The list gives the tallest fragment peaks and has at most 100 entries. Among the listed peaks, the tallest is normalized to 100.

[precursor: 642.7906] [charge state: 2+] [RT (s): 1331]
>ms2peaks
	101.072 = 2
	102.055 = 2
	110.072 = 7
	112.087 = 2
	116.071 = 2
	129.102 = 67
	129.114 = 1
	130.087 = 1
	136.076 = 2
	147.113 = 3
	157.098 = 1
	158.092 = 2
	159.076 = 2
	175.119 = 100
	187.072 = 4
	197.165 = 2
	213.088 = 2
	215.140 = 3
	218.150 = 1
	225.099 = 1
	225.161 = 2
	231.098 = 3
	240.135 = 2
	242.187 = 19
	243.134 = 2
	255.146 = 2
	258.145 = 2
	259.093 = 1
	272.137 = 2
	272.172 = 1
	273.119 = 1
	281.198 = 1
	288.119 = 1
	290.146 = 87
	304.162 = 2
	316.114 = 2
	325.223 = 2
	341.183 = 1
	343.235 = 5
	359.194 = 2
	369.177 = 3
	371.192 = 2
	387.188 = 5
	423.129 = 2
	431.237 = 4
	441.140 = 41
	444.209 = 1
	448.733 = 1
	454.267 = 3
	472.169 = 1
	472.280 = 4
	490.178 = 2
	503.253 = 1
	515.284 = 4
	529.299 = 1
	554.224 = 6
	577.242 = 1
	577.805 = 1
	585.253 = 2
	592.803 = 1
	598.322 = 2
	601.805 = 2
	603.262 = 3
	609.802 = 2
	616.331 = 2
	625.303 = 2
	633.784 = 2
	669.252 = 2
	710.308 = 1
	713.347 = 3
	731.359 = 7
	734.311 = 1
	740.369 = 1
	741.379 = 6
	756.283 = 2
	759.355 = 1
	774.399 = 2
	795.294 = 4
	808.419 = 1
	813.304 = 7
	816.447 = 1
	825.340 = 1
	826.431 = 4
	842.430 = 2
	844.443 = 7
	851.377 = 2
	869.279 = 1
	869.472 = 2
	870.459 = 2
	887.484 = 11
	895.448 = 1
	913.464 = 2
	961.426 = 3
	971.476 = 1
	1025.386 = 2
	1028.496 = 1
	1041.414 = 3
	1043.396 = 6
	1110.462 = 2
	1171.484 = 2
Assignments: 175.119 is y1+ +R, 290.146 is y2+ +D, 441.140 is y3+ +C[+47.9847], 554.224 is y4+ +L, 669.252 is y5+ +D, 756.283 is y6+ +S, 813.304 is y7+ +G, 1043.396 is y9+ +TE, 1171.484 is y10+ +K, 242.187 is b2+ +LK, 343.235 is b3+ +T, 472.280 is b4+ +E, 529.299 is b5+ +G, 616.331 is b6+ +S, 731.359 is b7+ +D, 844.443 is b8+ +L, 1110.462 is b10+ +C[+47.9847]D, 158.092 is y1-NH3+, 272.137 is y2-H2O+, 273.119 is y2-NH3+, 423.129 is y3-H2O+, 795.294 is y7-H2O+, 1025.386 is y9-H2O+, 577.242 is y10-H2O++, 225.161 is b2-NH3+, 325.223 is b3-H2O+, 454.267 is b4-H2O+, 598.322 is b6-H2O+, 713.347 is b7-H2O+, 826.431 is b8-H2O+, 816.447 is a8+, 633.784 is prec-H2O++, 159.076 is int EG-CO, 187.072 is int EG, 213.088 is int TE-H2O, 231.098 is int TE, 288.119 is int TEG, 341.183 is int KTE-H2O, 359.194 is int KTE, 102.055 is Imm-E, 112.087 is Imm-R-NH3, 129.114 is Imm-R
Possible identities:
* LKTEGSDLC[+47.9847]DR 0.90
Calculated mass: 1283.5663 Da
Explained intensity: 65%
Backbone bonds with an ion: 10 of 10
From protein: Dolichyl-diphosphooligosaccharide--protein glycosyltransferase subunit 1 (Rpn1, Q91YQ5)
Residues: 538-548
Taxon: Mus musculus
Neutral mass: 1283.567 Da
Stretches of unproven order: none

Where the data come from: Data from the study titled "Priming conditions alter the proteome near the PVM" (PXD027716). The analysed material came from Mus musculus. Conditions of this sample: strain: T. gondii ME49 expressing GFP and luciferase; material: bone marrow-derived dendritic cells; treatment: Toxoplasma gondii infection; time: 2 h post-infection. Digestion of the proteins employed trypsin. Note that the data were acquired on Q Exactive HF with HCD fragmentation.